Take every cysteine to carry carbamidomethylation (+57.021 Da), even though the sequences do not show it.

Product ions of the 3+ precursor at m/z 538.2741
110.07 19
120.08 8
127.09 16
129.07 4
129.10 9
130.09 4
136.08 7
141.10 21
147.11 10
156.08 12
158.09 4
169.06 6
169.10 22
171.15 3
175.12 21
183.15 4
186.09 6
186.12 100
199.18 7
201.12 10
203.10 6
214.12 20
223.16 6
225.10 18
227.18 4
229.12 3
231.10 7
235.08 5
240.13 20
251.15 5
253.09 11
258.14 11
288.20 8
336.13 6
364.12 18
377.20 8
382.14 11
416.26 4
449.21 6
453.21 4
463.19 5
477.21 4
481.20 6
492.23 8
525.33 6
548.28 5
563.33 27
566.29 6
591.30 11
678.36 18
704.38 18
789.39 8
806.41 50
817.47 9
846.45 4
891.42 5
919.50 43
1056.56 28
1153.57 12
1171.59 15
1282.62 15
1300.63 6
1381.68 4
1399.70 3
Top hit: NVVEN(deam)HIQDFQLR (prob. 98%)
Modifications: deamidation on N5
Molecular formula: C70H109N21O23
Error: -0.0 ppm
Backbone bonds with an ion: 11 of 12
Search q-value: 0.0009
Order taken from the database: N1-V2
Assignments: 175.12 = y1; 288.20 = y2; 416.26 = y3; 563.33 = y4; 678.36 = y5; 806.41 = y6; 919.50 = y7; 1056.56 = y8; 1171.59 = y9; 1300.63 = y10; 1399.70 = y11; 214.12 = b2; 158.09 = y1-NH3; 1153.57 = y9-H2O; 1282.62 = y10-H2O; 1381.68 = y11-H2O; 789.39 = b7-H2O; 186.12 = a2; 201.12 = internal VE-CO; 223.16 = internal HI-CO; 225.10 = internal N(deam)H-CO; 229.12 = internal VE; 251.15 = internal HI; 253.09 = internal N(deam)H; 364.12 = internal EN(deam)H-H2O; 382.14 = internal EN(deam)H; 481.20 = internal VEN(deam)H; 110.07 = immonium H; 120.08 = immonium F

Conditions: Organisms in this study: Spodoptera frugiperda and Trichoplusia ni. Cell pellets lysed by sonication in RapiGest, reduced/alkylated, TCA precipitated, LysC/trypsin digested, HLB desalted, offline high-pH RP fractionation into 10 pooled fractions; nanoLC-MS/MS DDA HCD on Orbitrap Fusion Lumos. The sample: strain: Sf21; material: cells; extract: tryptic peptides, high pH reversed-phase prefractionated; method: MaxQuant Andromeda peak list, HCD FTMS. Digestion enzyme: trypsin. The peak lists were processed by MaxQuant, which moves fragments of known charge to their 1+ m/z.